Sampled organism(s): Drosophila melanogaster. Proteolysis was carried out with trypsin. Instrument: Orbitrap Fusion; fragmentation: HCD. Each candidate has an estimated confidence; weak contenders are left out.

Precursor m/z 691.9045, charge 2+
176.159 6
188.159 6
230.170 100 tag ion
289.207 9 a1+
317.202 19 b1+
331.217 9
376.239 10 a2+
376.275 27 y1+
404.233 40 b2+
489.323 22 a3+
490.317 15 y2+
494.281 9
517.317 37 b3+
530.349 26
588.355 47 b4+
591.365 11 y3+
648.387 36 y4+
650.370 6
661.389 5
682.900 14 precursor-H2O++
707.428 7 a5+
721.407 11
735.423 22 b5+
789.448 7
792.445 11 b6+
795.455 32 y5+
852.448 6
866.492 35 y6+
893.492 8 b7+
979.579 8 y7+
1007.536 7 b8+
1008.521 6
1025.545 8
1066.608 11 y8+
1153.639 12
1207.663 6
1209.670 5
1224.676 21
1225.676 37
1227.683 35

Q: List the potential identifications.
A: {"(tmt)-SSIAFGTNK(tmt)": 0.99}